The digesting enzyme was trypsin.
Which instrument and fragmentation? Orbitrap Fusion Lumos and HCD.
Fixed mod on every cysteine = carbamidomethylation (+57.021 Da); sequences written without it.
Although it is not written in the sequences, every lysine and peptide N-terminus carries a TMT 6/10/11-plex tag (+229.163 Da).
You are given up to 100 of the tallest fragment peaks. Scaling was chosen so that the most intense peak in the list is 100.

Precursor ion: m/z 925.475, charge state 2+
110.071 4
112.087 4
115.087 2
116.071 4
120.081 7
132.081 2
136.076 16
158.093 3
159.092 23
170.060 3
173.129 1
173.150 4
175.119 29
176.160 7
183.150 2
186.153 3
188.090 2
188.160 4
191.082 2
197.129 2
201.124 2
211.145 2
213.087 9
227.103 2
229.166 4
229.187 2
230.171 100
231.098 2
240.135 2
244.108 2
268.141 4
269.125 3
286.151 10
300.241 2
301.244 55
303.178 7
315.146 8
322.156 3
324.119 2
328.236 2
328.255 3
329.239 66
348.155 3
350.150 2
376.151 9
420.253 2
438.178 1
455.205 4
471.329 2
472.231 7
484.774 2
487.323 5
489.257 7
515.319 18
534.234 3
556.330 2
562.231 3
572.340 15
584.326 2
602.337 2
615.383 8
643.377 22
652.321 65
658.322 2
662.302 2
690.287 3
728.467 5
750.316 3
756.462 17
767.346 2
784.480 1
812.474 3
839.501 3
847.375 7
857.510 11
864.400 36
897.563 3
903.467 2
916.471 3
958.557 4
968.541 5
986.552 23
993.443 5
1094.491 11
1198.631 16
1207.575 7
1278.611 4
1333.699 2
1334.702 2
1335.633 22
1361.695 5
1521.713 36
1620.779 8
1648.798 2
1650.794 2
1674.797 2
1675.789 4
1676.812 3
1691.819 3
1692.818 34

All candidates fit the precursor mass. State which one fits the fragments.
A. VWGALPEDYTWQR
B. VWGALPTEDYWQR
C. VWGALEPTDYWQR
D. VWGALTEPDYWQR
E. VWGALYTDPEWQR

D, namely VWGALTEPDYWQR. Series b and y, matched ions: 15 for A, 18 for B, 18 for C, 21 for D and 15 for E.

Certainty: 0.99
Identified fragments:
- y1, 175.119
- y2, 303.178
- y3, 489.257
- y4, 652.321
- y5, 767.346
- y6, 864.400
- y7, 993.443
- y8, 1094.491
- y9, 1207.575
- y10, 1278.611
- y11, 1335.633
- y12, 1521.713
- b1, 329.239
- b2, 515.319
- b3, 572.340
- b4, 643.377
- b5, 756.462
- b6, 857.510
- b7, 986.552
- b9, 1198.631
- b10, 1361.695
- y1-NH3, 158.093
- y2-NH3, 286.151
- y3-NH3, 472.231
- y5-NH3, 750.316
- y6-NH3, 847.375
- b6-H2O, 839.501
- b7-H2O, 968.541
- a1, 301.244
- a2, 487.323
- a4, 615.383
- a5, 728.467
- a7, 958.557
- a10, 1333.699
- precursor-H2O++, 916.471
- PD internal, 213.087
- EP internal, 227.103
- TE internal, 231.098
- WG internal, 244.108
- WQ internal, 315.146
- YW-CO internal, 322.156
- YW internal, 350.150
- PDY internal, 376.151
- PDYW internal, 562.231
- PDYWQ internal, 690.287
- imm(R-NH3), 112.087
- imm(Y), 136.076
- imm(W), 159.092
- whole tag, 230.171
- a10 isotope, 1334.702